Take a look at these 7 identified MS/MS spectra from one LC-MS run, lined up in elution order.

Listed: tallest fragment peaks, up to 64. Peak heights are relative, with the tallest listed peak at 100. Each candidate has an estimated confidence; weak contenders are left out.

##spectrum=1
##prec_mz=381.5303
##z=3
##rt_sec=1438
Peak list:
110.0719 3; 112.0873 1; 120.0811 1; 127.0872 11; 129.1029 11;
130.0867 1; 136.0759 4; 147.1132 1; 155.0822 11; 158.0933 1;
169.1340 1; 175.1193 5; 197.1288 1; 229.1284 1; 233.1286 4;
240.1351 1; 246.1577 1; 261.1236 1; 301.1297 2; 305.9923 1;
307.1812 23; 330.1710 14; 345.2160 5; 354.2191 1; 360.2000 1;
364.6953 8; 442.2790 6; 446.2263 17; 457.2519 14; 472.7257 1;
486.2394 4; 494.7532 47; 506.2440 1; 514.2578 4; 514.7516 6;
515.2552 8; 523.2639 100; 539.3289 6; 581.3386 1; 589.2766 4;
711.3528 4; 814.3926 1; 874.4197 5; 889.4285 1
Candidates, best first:
- PGPYDRPGAGR | secure, 99%
Mods: none; Formula: C49H75N17O15; Precursor error: +5.4 ppm; Order not shown by the fragments: G8-G10
Peak annotations: y1 = 175.1193, y4 = 360.2000, y5 = 457.2519, y5^2+ = 229.1284, y6^2+ = 307.1812, y7^2+ = 364.6953, y8^2+ = 446.2263, y9^2+ = 494.7532, y9^3+ = 330.1710, y10^2+ = 523.2639, b2 = 155.0822, y1-NH3 = 158.0933, y7-NH3 = 711.3528, y8-NH3 = 874.4197, y9-NH3^2+ = 486.2394, y10-H2O^2+ = 514.2578, y10-NH3^2+ = 514.7516, a2 = 127.0872, PY-CO internal = 233.1286, PY internal = 261.1236, Imm-R-NH3 = 112.0873, Imm-Y = 136.0759, y10-NH3^2+ 13C = 515.2552

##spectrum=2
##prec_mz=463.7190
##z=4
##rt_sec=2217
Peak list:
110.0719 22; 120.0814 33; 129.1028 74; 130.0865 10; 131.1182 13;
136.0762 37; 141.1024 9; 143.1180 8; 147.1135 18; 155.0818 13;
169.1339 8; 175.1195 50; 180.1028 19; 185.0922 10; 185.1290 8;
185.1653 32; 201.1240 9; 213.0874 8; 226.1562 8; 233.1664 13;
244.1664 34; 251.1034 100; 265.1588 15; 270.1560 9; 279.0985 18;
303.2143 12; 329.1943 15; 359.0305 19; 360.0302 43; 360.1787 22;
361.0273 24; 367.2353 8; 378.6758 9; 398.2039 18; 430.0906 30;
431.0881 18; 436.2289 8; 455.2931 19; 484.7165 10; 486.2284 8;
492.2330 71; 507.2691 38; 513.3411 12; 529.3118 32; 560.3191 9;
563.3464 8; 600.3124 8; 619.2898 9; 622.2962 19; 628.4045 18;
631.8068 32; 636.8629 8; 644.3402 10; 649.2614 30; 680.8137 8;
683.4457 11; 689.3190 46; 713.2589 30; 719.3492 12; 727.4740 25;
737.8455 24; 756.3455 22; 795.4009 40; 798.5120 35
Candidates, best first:
- DYVPDSYRHPDAFGGR | secure, 99%
Mods: none; Formula: C82H114N24O26; Precursor error: +7.2 ppm; Order not shown by the fragments: D1-Y2, S6-H9, F13-G15
Peak annotations: y1 = 175.1195, y4 = 436.2289, y5 = 507.2691, y6 = 622.2962, y7 = 719.3492, y7^2+ = 360.1787, y11^2+ = 631.8068, y12^2+ = 689.3190, y13^2+ = 737.8455, y13^3+ = 492.2330, b2 = 279.0985, y12-NH3^2+ = 680.8137, a2 = 251.1034, PDSYR internal = 619.2898, PDSYRH internal = 756.3455, Imm-H = 110.0719, Imm-F = 120.0814, Imm-Y = 136.0762

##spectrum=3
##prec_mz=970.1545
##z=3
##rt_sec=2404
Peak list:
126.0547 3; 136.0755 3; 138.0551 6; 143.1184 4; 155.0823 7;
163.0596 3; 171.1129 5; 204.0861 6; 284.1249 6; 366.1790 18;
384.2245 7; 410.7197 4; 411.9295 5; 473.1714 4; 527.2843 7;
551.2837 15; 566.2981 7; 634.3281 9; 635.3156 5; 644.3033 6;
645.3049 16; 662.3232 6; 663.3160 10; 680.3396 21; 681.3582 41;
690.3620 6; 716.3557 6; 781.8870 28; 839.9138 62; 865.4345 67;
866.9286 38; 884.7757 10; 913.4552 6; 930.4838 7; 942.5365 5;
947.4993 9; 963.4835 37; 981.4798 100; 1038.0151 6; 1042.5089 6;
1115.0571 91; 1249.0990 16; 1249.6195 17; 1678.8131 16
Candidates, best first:
- GISGPPGNPGLPGEPGPVGGGGHPGQPGPPGEK | probable, 90%
Mods: none; Formula: C127H194N38O41; Precursor error: +5.3 ppm; Order not shown by the fragments: G1-I2, S3-P5, P6-G7, P9-G10, P12-E14, P15-H23, P24-Q26, P27-G28, P29-K33
Peak annotations: y5 = 527.2843, y7 = 681.3582, y10 = 963.4835, y19 = 1678.8131, y19^2+ = 839.9138, y22^2+ = 981.4798, y23^2+ = 1038.0151, y25^2+ = 1115.0571, y28^2+ = 1249.0990, b2 = 171.1129, b7 = 566.2981, b8 = 680.3396, b11 = 947.4993, b8-H2O = 662.3232, b8-NH3 = 663.3160, b11-NH3 = 930.4838, a2 = 143.1184, GP internal = 155.0823, PGE internal = 284.1249, PPGN internal = 366.1790, PGLPGE internal = 551.2837

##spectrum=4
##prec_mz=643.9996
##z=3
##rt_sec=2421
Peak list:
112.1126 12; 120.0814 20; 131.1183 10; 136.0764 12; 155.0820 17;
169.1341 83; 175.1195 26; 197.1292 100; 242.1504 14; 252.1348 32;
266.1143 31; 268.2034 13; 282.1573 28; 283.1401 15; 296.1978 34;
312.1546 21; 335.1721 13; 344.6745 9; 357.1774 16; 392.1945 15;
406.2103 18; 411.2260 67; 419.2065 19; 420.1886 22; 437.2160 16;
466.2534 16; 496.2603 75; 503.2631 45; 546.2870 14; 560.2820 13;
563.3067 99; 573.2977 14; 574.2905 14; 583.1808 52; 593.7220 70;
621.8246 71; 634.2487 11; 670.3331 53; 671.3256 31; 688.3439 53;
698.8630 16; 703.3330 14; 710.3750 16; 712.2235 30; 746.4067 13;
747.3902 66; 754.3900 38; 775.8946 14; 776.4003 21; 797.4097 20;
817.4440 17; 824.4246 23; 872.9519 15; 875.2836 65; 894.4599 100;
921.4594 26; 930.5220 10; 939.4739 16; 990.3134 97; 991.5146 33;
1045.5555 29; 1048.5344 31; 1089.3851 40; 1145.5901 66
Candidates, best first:
- QGPPGPPGPPGPPSFPGPHR | secure, 99%
Mods: none; Formula: C89H128N26O23; Precursor error: +6.4 ppm; Order not shown by the fragments: Q1-G2, P7-G8, G17-H19
Peak annotations: y1 = 175.1195, y4 = 466.2534, y5 = 563.3067, y5^2+ = 282.1573, y6 = 710.3750, y7 = 797.4097, y8 = 894.4599, y9 = 991.5146, y9^2+ = 496.2603, y10 = 1048.5344, y11 = 1145.5901, y11^2+ = 573.2977, y12^2+ = 621.8246, y14^2+ = 698.8630, y15^2+ = 747.3902, y16^2+ = 775.8946, y17^2+ = 824.4246, y18^2+ = 872.9519, b3 = 283.1401, b5 = 437.2160, b8 = 688.3439, b11 = 939.4739, b3-NH3 = 266.1143, b5-H2O = 419.2065, b5-NH3 = 420.1886, b8-H2O = 670.3331, b11-H2O = 921.4594, GP internal = 155.0820, GPP internal = 252.1348, PGPPG internal = 406.2103, PPGPPG internal = 503.2631, Imm-F = 120.0814, y16^2+ 13C = 776.4003

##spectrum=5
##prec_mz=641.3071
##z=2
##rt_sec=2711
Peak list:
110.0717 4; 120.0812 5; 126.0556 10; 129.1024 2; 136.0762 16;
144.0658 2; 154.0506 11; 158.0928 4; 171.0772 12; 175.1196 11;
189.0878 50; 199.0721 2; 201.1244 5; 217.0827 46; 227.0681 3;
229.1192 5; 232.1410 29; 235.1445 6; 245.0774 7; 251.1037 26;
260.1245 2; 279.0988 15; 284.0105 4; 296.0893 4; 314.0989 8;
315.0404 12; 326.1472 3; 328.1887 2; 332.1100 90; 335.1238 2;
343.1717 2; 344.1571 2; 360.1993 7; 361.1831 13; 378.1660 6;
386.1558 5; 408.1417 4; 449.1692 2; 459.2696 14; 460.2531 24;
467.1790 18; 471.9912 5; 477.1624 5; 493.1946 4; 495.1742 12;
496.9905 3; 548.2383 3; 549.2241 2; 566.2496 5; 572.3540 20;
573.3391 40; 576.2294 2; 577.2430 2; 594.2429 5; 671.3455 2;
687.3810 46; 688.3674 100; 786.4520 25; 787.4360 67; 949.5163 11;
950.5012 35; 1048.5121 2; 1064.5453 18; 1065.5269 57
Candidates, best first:
- SEDYVDIVQ(+0.98)GR | secure, 99%
Mods: deamidation on Q9; Formula: C54H84N14O22; Precursor error: +8.7 ppm; Order not shown by the fragments: S1-E2
Peak annotations: y1 = 175.1196, y2 = 232.1410, y3 = 361.1831, y4 = 460.2531, y5 = 573.3391, y6 = 688.3674, y7 = 787.4360, y8 = 950.5012, y9 = 1065.5269, b2 = 217.0827, b3 = 332.1100, b4 = 495.1742, b5 = 594.2429, y1-NH3 = 158.0928, y3-H2O = 343.1717, y3-NH3 = 344.1571, b2-H2O = 199.0721, b3-H2O = 314.0989, b4-H2O = 477.1624, b5-H2O = 576.2294, a2 = 189.0878, a4 = 467.1790, a5 = 566.2496, DI-CO internal = 201.1244, ED-H2O internal = 227.0681, DI internal = 229.1192, ED internal = 245.0774, DY-CO internal = 251.1037, DY internal = 279.0988, VDI internal = 328.1887, DYV internal = 378.1660, EDY internal = 408.1417, DYVD internal = 493.1946, Imm-Y = 136.0762

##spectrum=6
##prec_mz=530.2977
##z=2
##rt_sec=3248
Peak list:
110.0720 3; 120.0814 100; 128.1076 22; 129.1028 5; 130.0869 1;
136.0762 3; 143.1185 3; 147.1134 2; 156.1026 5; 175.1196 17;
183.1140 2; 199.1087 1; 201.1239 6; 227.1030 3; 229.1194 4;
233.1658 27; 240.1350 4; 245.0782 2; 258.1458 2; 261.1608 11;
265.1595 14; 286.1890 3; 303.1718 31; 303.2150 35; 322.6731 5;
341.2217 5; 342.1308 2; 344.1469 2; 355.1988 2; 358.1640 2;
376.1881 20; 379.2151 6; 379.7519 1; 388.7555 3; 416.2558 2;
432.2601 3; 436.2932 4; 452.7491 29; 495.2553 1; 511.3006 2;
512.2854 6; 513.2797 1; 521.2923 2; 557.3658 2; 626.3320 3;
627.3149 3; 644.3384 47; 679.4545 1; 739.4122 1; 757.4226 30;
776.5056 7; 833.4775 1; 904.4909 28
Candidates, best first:
- (+42.01)-IFLDPEKR | secure, 99%
Mods: acetylation on the N-terminus; Formula: C49H78N12O14; Precursor error: +4.5 ppm; Order not shown by the fragments: none
Peak annotations: y1 = 175.1196, y2 = 303.2150, y3 = 432.2601, y4^2+ = 265.1595, y5 = 644.3384, y5^2+ = 322.6731, y6 = 757.4226, y6^2+ = 379.2151, y7 = 904.4909, y7^2+ = 452.7491, b1 = 156.1026, b2 = 303.1718, b3 = 416.2558, y2-NH3 = 286.1890, y4-H2O = 511.3006, y4-NH3 = 512.2854, y5-H2O = 626.3320, y5-NH3 = 627.3149, y6-H2O = 739.4122, a1 = 128.1076, parent-H2O^2+ = 521.2923, PE-CO internal = 199.1087, LD-CO internal = 201.1239, PE internal = 227.1030, LD internal = 229.1194, FL-CO internal = 233.1658, EK-H2O internal = 240.1350, EK internal = 258.1458, FL internal = 261.1608, DPE internal = 342.1308, PEK internal = 355.1988, FLD internal = 376.1881, Imm-F = 120.0814

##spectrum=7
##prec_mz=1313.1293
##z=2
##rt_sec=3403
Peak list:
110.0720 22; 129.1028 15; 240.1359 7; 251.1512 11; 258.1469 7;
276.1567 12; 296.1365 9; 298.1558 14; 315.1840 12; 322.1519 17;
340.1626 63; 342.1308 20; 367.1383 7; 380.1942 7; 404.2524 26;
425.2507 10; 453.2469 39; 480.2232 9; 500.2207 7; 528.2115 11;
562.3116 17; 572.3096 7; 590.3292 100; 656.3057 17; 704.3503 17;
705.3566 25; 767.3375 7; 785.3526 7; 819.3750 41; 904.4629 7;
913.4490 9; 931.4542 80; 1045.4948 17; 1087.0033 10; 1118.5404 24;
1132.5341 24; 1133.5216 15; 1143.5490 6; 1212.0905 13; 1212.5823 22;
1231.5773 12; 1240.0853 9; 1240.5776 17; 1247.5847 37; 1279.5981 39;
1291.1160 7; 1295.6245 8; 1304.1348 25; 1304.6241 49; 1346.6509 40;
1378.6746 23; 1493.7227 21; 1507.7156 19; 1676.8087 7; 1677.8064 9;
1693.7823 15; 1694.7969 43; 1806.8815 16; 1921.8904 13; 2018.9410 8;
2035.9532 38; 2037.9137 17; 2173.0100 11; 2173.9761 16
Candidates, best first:
- TTHLHNDLWEVFSNPEDWKEK | secure, 99%
Mods: none; Formula: C119H169N31O37; Precursor error: +5.5 ppm; Order not shown by the fragments: H5-N6, P15-E16
Peak annotations: y2 = 276.1567, y3 = 404.2524, y4 = 590.3292, y5 = 705.3566, y7 = 931.4542, y8 = 1045.4948, y9 = 1132.5341, y10 = 1279.5981, y11 = 1378.6746, y12 = 1507.7156, y13 = 1693.7823, y14 = 1806.8815, y15 = 1921.8904, y17 = 2173.0100, y17^2+ = 1087.0033, y18^2+ = 1143.5490, y19^2+ = 1212.0905, b3 = 340.1626, b4 = 453.2469, b6 = 704.3503, b7 = 819.3750, b9 = 1118.5404, b10 = 1247.5847, b11 = 1346.6509, b12 = 1493.7227, b14 = 1694.7969, b20^2+ = 1240.0853, y1-H2O = 129.1028, y2-H2O = 258.1469, y7-H2O = 913.4490, y16-NH3 = 2018.9410, b3-H2O = 322.1519, b14-H2O = 1676.8087, b20-NH3^2+ = 1231.5773, a4 = 425.2507, parent-H2O^2+ = 1304.1348, parent-NH3^2+ = 1304.6241, HL internal = 251.1512, WK internal = 315.1840, PED internal = 342.1308, HND internal = 367.1383, LHND internal = 480.2232, PEDW internal = 528.2115, PEDWK internal = 656.3057, PEDWKE internal = 785.3526, Imm-H = 110.0720, y19^2+ 13C = 1212.5823, b20^2+ 13C = 1240.5776, b14-H2O 13C = 1677.8064

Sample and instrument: Material from Homo sapiens was analysed. The protein sample was treated with trypsin for digestion. The fragments were produced by HCD.